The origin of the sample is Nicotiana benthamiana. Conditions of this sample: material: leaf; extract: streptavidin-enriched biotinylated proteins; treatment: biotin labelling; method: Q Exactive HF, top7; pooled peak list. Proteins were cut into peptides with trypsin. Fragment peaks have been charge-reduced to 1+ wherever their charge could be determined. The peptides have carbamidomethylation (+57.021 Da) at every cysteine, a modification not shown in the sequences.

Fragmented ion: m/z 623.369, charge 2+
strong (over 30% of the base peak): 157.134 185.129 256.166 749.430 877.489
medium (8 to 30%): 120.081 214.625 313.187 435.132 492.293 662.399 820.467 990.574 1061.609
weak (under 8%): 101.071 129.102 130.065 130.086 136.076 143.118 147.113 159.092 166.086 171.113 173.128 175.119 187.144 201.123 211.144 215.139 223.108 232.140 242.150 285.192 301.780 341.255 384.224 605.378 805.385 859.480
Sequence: ALALGASGIFIGR
Est. probability: 99%
Modifications: none
Theoretical neutral mass: 1244.7241 Da
Bonds covered: 10 of 12
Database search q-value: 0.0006
Annotation: 120.08 is Imm-F | 143.12 is int. LG-CO | 157.13 is a2 | 171.11 is int. LG | 175.12 is y1 | 185.13 is b2 | 232.14 is y2 | 242.15 is int. ALG | 256.17 is b3 | 313.19 is int. ALGA | 492.29 is y4 | 605.38 is y5 | 662.40 is y6 | 749.43 is y7 | 820.47 is y8 | 859.48 is y9-H2O | 877.49 is y9 | 990.57 is y10 | 1061.61 is y11